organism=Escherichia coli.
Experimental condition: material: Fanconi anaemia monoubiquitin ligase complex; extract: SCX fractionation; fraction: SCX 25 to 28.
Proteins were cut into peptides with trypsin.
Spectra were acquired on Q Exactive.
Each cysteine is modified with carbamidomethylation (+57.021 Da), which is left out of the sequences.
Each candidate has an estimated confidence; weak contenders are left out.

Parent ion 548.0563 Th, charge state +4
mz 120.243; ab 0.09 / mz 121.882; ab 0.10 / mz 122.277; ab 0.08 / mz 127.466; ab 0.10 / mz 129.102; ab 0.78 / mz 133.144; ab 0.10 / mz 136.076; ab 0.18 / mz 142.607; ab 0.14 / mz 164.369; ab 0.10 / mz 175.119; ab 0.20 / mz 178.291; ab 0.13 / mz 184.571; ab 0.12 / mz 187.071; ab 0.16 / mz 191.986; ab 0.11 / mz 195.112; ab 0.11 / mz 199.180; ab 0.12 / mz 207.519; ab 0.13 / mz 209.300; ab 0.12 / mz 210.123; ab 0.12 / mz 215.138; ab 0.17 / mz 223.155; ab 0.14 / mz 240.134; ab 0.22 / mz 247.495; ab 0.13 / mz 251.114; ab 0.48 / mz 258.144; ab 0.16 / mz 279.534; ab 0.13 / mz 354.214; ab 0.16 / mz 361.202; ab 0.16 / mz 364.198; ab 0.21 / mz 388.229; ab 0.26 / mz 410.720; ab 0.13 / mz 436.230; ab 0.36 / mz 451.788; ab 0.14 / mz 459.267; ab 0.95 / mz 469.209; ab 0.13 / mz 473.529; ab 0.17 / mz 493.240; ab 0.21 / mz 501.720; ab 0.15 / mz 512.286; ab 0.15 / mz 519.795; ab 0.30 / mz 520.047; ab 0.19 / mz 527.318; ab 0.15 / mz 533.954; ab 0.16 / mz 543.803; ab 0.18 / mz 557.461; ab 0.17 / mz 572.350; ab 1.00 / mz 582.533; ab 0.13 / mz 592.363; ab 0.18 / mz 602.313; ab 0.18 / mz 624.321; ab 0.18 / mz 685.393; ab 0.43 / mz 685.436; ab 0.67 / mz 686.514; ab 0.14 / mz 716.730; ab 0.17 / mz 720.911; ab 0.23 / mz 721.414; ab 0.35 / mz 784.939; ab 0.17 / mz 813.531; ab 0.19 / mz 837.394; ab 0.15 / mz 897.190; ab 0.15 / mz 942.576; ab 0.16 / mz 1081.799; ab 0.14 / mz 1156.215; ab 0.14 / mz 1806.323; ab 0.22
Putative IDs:
- (+42.01)-AHIEKQAGELQEKLIAVNR | confident, 99%
Mods: acetylation on the N-terminus; Elemental formula: C95H161N29O30; Theoretical neutral mass: 2188.1964 Da; Intensity explained: 53%; Bonds covered: 15 of 18; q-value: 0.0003; Source protein: Small ribosomal subunit protein uS5 (rpsE, P0A7W3); Position in protein: 2-20; Measured neutral mass: 2188.196 Da; Order not shown by the fragments: G8-E9, L10-Q11, V17-N18
Peak assignments:
mz 120.243; ab 0.09; assignment none / mz 121.882; ab 0.10; assignment none / mz 122.277; ab 0.08; assignment none / mz 127.466; ab 0.10; assignment none / mz 129.102; ab 0.78; assignment none / mz 133.144; ab 0.10; assignment none / mz 136.076; ab 0.18; assignment none / mz 142.607; ab 0.14; assignment none / mz 164.369; ab 0.10; assignment none / mz 175.119; ab 0.20; assignment y1 / mz 178.291; ab 0.13; assignment none / mz 184.571; ab 0.12; assignment none / mz 187.071; ab 0.16; assignment int(GE) / mz 191.986; ab 0.11; assignment none / mz 195.112; ab 0.11; assignment none / mz 199.180; ab 0.12; assignment none / mz 207.519; ab 0.13; assignment none / mz 209.300; ab 0.12; assignment none / mz 210.123; ab 0.12; assignment none / mz 215.138; ab 0.17; assignment none / mz 223.155; ab 0.14; assignment none / mz 240.134; ab 0.22; assignment int(EK-H2O) / mz 247.495; ab 0.13; assignment none / mz 251.114; ab 0.48; assignment b2 / mz 258.144; ab 0.16; assignment int(EK) / mz 279.534; ab 0.13; assignment none / mz 354.214; ab 0.16; assignment none / mz 361.202; ab 0.16; assignment none / mz 364.198; ab 0.21; assignment b3 / mz 388.229; ab 0.26; assignment y3 / mz 410.720; ab 0.13; assignment b7²⁺ / mz 436.230; ab 0.36; assignment none / mz 451.788; ab 0.14; assignment none / mz 459.267; ab 0.95; assignment y4 / mz 469.209; ab 0.13; assignment none / mz 473.529; ab 0.17; assignment none / mz 493.240; ab 0.21; assignment b4 / mz 501.720; ab 0.15; assignment none / mz 512.286; ab 0.15; assignment none / mz 519.795; ab 0.30; assignment y18⁴⁺ / mz 520.047; ab 0.19; assignment y18⁴⁺ M+1 / mz 527.318; ab 0.15; assignment none / mz 533.954; ab 0.16; assignment none / mz 543.803; ab 0.18; assignment precursor-NH3⁴⁺ / mz 557.461; ab 0.17; assignment none / mz 572.350; ab 1.00; assignment y5 / mz 582.533; ab 0.13; assignment none / mz 592.363; ab 0.18; assignment y10²⁺ / mz 602.313; ab 0.18; assignment none / mz 624.321; ab 0.18; assignment b11²⁺ / mz 685.393; ab 0.43; assignment y12²⁺ / mz 685.436; ab 0.67; assignment y6 / mz 686.514; ab 0.14; assignment none / mz 716.730; ab 0.17; assignment none / mz 720.911; ab 0.23; assignment y13²⁺ / mz 721.414; ab 0.35; assignment y13²⁺ M+1 / mz 784.939; ab 0.17; assignment y14²⁺ / mz 813.531; ab 0.19; assignment y7 / mz 837.394; ab 0.15; assignment none / mz 897.190; ab 0.15; assignment none / mz 942.576; ab 0.16; assignment y8 / mz 1081.799; ab 0.14; assignment none / mz 1156.215; ab 0.14; assignment none / mz 1806.323; ab 0.22; assignment none